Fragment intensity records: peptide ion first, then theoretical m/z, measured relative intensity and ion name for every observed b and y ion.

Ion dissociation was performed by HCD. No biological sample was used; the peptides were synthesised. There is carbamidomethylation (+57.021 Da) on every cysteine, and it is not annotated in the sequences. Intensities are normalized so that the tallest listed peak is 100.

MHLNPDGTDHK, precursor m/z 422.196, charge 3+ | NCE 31
142.589  3% "y2^2+"
147.113  8% "y1"
200.103  1% "y3^2+"
248.620  2% "b4^2+"
250.627  5% "y4^2+"
269.107  86% "b2"
279.138  14% "y5^2+"
284.172  46% "y2"
297.147  3% "b5^2+"
354.660  1% "b6^2+"
382.191  50% "b3"
383.171  7% "b7^2+"
385.177  19% "y7^2+"
399.199  13% "y3"
433.695  1% "b8^2+"
442.199  1% "y8^2+"
496.234  100% "b4"
498.741  1% "y9^2+"
500.246  8% "y4"
557.268  64% "y5"
567.270  5% "y10^2+"
593.286  1% "b5"
672.295  20% "y6"
708.313  2% "b6"
765.335  1% "b7"
769.348  11% "y7"
866.383  1% "b8"
883.390  2% "y8"
981.409  1% "b9"
996.474  1% "y9"

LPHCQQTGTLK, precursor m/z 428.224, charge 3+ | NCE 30
147.113  50% "y1"
260.197  16% "y2"
318.650  18% "b5^2+"
418.266  30% "y4"
519.314  41% "y5"
536.764  52% "y9^2+"
585.290  100% "y10^2+"
636.292  21% "b5"
935.461  33% "y8"

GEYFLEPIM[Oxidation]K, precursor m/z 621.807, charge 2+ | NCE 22
147.113  26% "y1"
187.071  29% "b2"
294.148  9% "y2"
350.135  72% "b3"
447.244  10% "y7^2+"
497.203  27% "b4"
504.285  97% "y4"
528.775  77% "y8^2+"
593.297  17% "y9^2+"
610.287  46% "b5"
633.328  74% "y5"
739.330  33% "b6"
746.412  100% "y6"
893.480  49% "y7"
1056.543  18% "y8"

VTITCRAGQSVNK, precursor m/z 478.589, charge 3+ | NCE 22
147.113  1% "y1"
201.123  20% "b2"
261.156  1% "y2"
314.207  1% "b3"
360.224  1% "y3"
401.716  1% "b7^2+"
415.255  1% "b4"
430.241  1% "y8^2+"
447.256  1% "y4"
510.256  6% "y9^2+"
537.772  1% "b10^2+"
560.780  36% "y10^2+"
575.315  1% "y5"
617.322  100% "y11^2+"
632.336  1% "y6"
644.327  1% "b12^2+"
667.846  49% "y12^2+"
703.373  1% "y7"
1074.536  1% "b10"

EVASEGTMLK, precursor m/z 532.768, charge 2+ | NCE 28
147.113  15% "y1"
229.118  19% "b2"
260.197  10% "y2"
300.155  2% "b3"
383.194  10% "y7^2+"
387.187  1% "b4"
391.237  7% "y3"
418.713  8% "y8^2+"
468.247  1% "y9^2+"
492.285  5% "y4"
549.307  53% "y5"
678.349  32% "y6"
765.381  60% "y7"
836.418  100% "y8"
935.487  1% "y9"